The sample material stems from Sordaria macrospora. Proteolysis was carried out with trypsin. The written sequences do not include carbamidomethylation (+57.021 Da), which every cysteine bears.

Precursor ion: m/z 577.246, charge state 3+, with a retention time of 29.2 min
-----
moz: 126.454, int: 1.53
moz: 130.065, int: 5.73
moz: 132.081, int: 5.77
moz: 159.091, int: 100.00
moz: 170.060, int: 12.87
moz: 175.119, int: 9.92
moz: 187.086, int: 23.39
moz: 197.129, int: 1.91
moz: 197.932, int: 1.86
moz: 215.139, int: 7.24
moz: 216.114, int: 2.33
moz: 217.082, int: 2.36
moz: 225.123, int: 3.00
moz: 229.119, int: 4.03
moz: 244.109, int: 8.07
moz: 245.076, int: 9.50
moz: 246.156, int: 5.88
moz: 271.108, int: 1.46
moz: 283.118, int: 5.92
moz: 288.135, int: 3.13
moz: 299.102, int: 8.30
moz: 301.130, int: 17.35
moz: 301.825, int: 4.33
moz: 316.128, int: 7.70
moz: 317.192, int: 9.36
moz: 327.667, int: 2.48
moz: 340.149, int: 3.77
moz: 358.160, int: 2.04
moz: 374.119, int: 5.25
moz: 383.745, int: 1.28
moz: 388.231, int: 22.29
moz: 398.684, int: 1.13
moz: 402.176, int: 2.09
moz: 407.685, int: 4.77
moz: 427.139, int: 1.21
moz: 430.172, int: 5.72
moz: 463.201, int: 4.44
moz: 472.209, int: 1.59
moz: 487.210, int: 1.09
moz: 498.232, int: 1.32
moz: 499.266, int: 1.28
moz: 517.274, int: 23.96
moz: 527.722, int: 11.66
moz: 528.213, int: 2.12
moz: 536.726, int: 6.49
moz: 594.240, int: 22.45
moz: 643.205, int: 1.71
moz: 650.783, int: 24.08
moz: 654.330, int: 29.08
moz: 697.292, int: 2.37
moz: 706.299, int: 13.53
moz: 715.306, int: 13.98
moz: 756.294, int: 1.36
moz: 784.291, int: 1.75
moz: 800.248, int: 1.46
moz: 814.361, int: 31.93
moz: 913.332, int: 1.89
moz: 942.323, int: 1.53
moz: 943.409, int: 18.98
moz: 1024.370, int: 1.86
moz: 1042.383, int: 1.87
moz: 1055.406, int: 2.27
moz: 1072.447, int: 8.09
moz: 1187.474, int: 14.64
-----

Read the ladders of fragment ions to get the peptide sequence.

The 3+ precursor ion, m/z 577.246, has neutral mass 1728.716 Da.

y ladder from the C-terminus, baseline water + proton = 19.018:
y1 175.119: +156.101 = R
y2 246.156: +71.037 = A
y3 317.192: +71.036 = A
y4 388.231: +71.039 = A
y5 517.274: +129.043 = E
y6 654.330: +137.056 = H
y7 814.361: +160.031 = C(+57.02)
y8 943.409: +129.048 = E
y9 1072.447: +129.038 = E
y10 1187.474: +115.027 = D
Taking the last y ion from MH+ leaves 542.25 = a gap (residues unknown)

b ladder as read from the N-terminus, with a proton (1.007) as the base:
b ion 301.130: +300.123 = tentatively H + Y, or N + W, order unknown
b ion 430.172: +129.042 = E

The complement of y 1187.474 lies 113.08 from b 430.172: L/I

So far the sequence reads <300.123>ELDEECHEAAAR, with masses in place of the unread parts. L stands for leucine or isoleucine, which have the same mass.

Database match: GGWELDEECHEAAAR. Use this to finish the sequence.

300.123 Da is GGW, whose residues add up to 300.122.
Total: 1728.716 Da calculated, 1728.716 Da from the precursor.

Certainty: 0.99
Peak identities: 175.119 (y1); 246.156 (y2); 317.192 (y3); 388.231 (y4); 517.274 (y5); 654.330 (y6); 327.667 (y6++); 814.361 (y7); 407.685 (y7++); 943.409 (y8); 472.209 (y8++); 1072.447 (y9); 536.726 (y9++); 1187.474 (y10); 594.240 (y10++); 650.783 (y11++); 715.306 (y12++); 301.130 (b3); 430.172 (b4); 499.266 (y5-H2O); 398.684 (y7-H2O++); 463.201 (y8-H2O++); 527.722 (y9-H2O++); 528.213 (y9-NH3++); 706.299 (y12-H2O++); 283.118 (b3-H2O); 402.176 (a4); 216.114 (int. GW-CO); 217.082 (int. DE-CO); 229.119 (int. LD); 244.109 (int. GW); 245.076 (int. DE); 288.135 (int. WE-CO); 316.128 (int. WE); 340.149 (int. ELD-H2O); 358.160 (int. ELD); 374.119 (int. DEE); 427.139 (int. ECH); 159.091 (imm W)